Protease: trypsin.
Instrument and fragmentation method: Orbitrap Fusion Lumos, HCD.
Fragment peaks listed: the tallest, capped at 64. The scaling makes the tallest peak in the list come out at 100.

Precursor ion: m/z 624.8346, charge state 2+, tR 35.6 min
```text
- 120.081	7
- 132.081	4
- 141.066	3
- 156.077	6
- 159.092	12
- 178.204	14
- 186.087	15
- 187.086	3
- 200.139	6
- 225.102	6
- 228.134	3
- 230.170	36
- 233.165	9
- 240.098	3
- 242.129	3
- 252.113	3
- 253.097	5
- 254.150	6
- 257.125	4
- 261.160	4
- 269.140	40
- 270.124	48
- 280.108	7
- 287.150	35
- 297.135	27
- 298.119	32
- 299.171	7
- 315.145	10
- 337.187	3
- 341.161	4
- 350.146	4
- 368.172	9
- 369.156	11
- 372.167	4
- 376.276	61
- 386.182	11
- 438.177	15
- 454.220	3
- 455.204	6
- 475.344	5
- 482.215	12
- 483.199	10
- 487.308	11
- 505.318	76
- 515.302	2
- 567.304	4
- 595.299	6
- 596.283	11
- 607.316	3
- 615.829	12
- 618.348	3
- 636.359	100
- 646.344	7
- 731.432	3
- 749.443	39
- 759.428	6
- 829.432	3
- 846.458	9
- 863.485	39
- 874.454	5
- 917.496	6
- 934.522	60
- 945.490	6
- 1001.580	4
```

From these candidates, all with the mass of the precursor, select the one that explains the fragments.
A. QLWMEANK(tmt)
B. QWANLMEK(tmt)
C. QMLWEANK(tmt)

B
Per candidate, the matched b and y ions number 1 for A, 8 for B and 1 for C.

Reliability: 99%
What each peak is: 636.359 [y3]; 505.318 [y2]; 376.276 [y1]; 934.522 [y6]; 749.443 [y4]; 863.485 [y5]; 230.170 [tag ion]; 287.150 [a2]; 298.119 [b2-NH3]; 297.135 [b2-H2O]; 186.087 [int(AN)]; 159.092 [W immonium]; 482.215 [b4-H2O]; 615.829 [p-H2O^2+]; 386.182 [b3]; 369.156 [b3-NH3]; 487.308 [y2-H2O]; 596.283 [b5-NH3]; 483.199 [b4-NH3]; 315.145 [b2]; 846.458 [y5-NH3]; 368.172 [b3-H2O]; 299.171 [int(ANL)]; 200.139 [int(NL-CO)]; 917.496 [y6-NH3]; 595.299 [b5-H2O]; 372.167 [int(WAN)]; 618.348 [y3-H2O]; 228.134 [int(NL)]; 731.432 [y4-H2O]